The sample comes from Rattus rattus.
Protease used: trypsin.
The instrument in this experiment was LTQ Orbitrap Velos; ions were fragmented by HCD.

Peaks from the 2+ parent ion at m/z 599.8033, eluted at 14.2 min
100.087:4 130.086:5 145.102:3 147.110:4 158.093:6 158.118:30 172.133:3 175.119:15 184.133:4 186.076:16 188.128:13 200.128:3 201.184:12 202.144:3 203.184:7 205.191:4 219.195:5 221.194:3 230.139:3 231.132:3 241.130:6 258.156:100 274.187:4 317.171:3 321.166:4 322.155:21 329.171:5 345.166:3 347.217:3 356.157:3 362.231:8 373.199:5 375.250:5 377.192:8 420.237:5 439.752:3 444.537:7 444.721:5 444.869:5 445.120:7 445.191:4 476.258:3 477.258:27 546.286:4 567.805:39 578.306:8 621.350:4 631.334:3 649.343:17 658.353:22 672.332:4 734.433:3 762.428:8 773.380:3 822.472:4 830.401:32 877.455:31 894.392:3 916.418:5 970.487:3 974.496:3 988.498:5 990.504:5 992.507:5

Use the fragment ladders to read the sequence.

In neutral form, the 2+ precursor at m/z 599.8033 has a mass of 1197.592 Da.

Series: b; read from: N-terminus; start: a proton (1.007):
b1 362.231: +361.224 = G with the terminal +304.21
b2 477.258: +115.027 = D
b3 578.306: +101.048 = T
b4 649.343: +71.037 = A
b5 762.428: +113.085 = L/I
b6 877.455: +115.027 = D
The gap from the last b ion to the whole peptide (MH+, less water) is 303.13, which corresponds to maybe M(+15.99) + R; order not shown

Together the steps give [iTRAQ8plex]-GDTALD<gap 303.13>, with each open stretch written as its mass. L stands for leucine or isoleucine, which have the same mass.

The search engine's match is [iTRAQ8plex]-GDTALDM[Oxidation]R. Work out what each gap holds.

M[Oxidation]R weighs 303.137, for the gap of 303.13.
Calculated mass 1197.597 Da; observed 1197.592 Da.

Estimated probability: 99%
Annotation: [(158.093, "y1-NH3"), (175.119, "y1"), (258.156, "y2-CH4SO"), (322.155, "y2"), (362.231, "b1"), (477.258, "b2"), (567.805, "parent-CH4SO++"), (578.306, "b3"), (621.350, "a4"), (631.334, "b4-H2O"), (649.343, "b4"), (658.353, "y6-CH4SO"), (734.433, "a5"), (762.428, "b5"), (773.380, "y7-CH4SO"), (877.455, "b6")]